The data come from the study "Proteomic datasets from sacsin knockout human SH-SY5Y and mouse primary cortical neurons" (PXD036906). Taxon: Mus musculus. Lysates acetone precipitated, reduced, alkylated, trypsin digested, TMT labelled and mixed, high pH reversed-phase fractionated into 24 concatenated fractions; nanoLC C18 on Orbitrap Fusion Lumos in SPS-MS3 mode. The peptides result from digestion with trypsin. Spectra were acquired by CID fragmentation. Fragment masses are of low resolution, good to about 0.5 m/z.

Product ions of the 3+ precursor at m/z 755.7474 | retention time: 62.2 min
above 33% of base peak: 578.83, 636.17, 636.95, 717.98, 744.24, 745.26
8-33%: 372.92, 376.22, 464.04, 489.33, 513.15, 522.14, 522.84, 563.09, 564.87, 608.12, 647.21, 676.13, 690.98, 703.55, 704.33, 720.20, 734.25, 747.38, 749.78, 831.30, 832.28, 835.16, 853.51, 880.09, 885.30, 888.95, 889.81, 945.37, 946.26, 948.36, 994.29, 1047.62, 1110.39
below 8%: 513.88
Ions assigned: 376.22 -> y1 +K(+229.16) | 489.33 -> y2 +I | 647.21 -> y4 +SA | 744.24 -> y5 +P | 372.92 -> y5^2 | 831.30 -> y6 +S | 994.29 -> y7 +Y | 690.98 -> y11^2 | 747.38 -> y12^2 +I | 885.30 -> b6 | 522.14 -> b8^2 +TG | 578.83 -> b9^2 +I | 636.17 -> b10^2 +D | 717.98 -> b11^2 +Y | 853.51 -> b14^2 +SPS | 888.95 -> b15^2 +A | 945.37 -> b16^2 +I | 513.15 -> b8-18^2 | 749.78 -> p-18^3 | 745.26 -> y5+i | 832.28 -> y6+i
Likeliest peptide: (+229.16)-HGFSNITGIDYSPSAIK(+229.16)
Match probability: 99%
PTMs: a TMT 6/10/11-plex tag on the N-terminus and a TMT 6/10/11-plex tag on K17 | Chemical formula: C97[13C]8H163N23[15N]2O30 | Intensity explained: 66% | Bonds covered: 11 of 16 | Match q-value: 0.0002 | Protein match: EEF1A lysine methyltransferase 2 (Eef1akmt2, Q9D853) | Residues: 100-116 | Observed mass: 2264.220 Da